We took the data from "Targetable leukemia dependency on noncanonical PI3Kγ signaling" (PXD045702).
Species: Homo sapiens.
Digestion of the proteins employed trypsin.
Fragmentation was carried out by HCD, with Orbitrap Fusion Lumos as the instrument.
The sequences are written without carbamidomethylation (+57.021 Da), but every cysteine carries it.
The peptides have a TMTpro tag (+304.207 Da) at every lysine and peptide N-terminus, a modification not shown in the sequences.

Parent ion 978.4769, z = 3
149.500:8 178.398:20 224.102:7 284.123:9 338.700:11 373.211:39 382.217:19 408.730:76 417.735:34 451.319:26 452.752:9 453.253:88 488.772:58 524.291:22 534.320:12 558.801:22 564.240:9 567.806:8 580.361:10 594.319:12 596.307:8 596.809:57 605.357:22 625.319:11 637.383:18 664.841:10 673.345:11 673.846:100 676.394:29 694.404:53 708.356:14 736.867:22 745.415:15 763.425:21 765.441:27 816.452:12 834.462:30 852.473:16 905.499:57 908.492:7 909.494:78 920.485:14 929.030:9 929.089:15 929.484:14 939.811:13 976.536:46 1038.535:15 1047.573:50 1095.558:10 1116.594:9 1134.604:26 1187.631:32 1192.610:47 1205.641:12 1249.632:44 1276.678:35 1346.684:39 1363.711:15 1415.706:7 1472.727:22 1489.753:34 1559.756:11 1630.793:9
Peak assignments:
451.319  y1 +K
580.361  y2 +E
637.383  y3 +G
694.404  y4 +G
765.441  y5 +A
852.473  y6 +S
909.494  y7 +G
1038.535  y8 +E
1095.558  y9 +G
1192.610  y10 +P
596.809  y10(2+)
1249.632  y11 +G
625.319  y11(2+)
1346.684  y12 +P
673.846  y12(2+)
534.320  b3 +SAA
605.357  b4 +A
676.394  b5 +A
763.425  b6 +S
834.462  b7 +A
905.499  b8 +A
976.536  b9 +A
1047.573  b10 +A
1134.604  b11 +S
1205.641  b12 +A
1276.678  b13 +A
1363.711  b14 +S
338.700  y4-H2O(2+)
417.735  y6-H2O(2+)
664.841  y12-H2O(2+)
1415.706  y13-H3PO4
708.356  y13-H3PO4(2+)
1472.727  y14-H3PO4
736.867  y14-H3PO4(2+)
1559.756  y15-H3PO4
1630.793  y16-H3PO4
745.415  b6-H2O
816.452  b7-H2O
1116.594  b11-H2O
1187.631  b12-H2O
1489.753  b16-H3PO4
284.123  int(PGE)
Shortlist:
  SAAAASAAAASAASGS(ph)PGPGEGSAGGEK: 0.98
Mods: phosphorylation on S16
Mass error: +1.0 ppm
Backbone bonds with an ion: 24 of 27
Protein: Transcription intermediary factor 1-beta (TRIM28, Q13263)
Residues: 4-31
Organism: Homo sapiens
Order taken from the database: S1-A3, G15-S16